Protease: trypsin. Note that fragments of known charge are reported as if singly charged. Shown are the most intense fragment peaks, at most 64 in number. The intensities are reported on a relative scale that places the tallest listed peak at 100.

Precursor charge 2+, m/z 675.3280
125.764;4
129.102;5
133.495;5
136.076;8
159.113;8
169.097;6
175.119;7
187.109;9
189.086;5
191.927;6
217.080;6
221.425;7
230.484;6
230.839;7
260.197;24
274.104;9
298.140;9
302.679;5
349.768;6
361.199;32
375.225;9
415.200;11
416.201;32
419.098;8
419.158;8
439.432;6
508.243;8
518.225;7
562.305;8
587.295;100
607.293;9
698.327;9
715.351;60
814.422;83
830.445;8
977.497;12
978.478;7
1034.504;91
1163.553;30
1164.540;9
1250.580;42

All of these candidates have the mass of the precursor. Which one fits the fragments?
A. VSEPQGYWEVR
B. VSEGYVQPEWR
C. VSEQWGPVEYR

Selected: B, VSEGYVQPEWR. Looking at matched b and y ions, we get 5 for A, 10 for B and 5 for C.

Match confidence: high, 99%
Assigned peaks: 136.076 Imm-Y | 159.113 a2 | 169.097 b2-H2O | 175.119 y1 | 187.109 b2 | 274.104 internal SEG | 298.140 b3-H2O | 361.199 y2 | 518.225 b5-H2O | 587.295 y4 | 698.327 y5-NH3 | 715.351 y5 | 814.422 y6 | 977.497 y7 | 1034.504 y8 | 1163.553 y9 | 1250.580 y10